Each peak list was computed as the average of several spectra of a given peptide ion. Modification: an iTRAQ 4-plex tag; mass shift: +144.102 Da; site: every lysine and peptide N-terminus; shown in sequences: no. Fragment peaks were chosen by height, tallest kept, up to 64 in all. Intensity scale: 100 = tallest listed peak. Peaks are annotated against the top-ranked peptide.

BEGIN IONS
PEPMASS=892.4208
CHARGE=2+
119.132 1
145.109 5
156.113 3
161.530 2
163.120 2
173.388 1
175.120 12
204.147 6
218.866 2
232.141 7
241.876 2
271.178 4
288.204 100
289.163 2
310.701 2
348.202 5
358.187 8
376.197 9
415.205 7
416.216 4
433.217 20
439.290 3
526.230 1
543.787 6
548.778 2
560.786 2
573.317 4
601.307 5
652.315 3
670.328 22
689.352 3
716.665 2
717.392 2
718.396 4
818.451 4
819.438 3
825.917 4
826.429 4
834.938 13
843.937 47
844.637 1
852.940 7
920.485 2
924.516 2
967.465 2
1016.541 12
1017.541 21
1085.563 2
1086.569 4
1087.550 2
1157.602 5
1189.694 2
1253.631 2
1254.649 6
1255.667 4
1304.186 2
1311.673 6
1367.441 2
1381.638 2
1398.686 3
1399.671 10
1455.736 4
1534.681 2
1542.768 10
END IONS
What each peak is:
| m/z | ion |
|---|---|
| 175.120 | y1+ +R |
| 288.204 | y2+ +I |
| 717.392 | y7+ |
| 1016.541 | y10+ +PTT |
| 232.141 | b1+ +S |
| 289.163 | b2+ +G |
| 376.197 | b3+ +S |
| 433.217 | b4+ +G |
| 601.307 | b6+ +PA |
| 271.178 | y2-NH3+ |
| 1085.563 | y11-H3PO4+ |
| 1534.681 | y16-H2O+ |
| 358.187 | b3-H2O+ |
| 415.205 | b4-H2O+ |
| 670.328 | b7-H3PO4+ |
| 204.147 | a1+ |
| 348.202 | a3+ |
| 573.317 | a6+ |
| 145.109 | tag ion |
| 416.216 | b4-H2O+ isotope |
Top candidate: SGSGPAS[+79.9663]PTTGSAVDIR
Confidence: 0.99
Share of listed intensity explained: 53%
Bonds covered: 9 of 16
Order not shown by the fragments: P5-A6, P8-T10, G11-D15

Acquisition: The origin of the sample is Mus musculus. Fragmentation was carried out by HCD.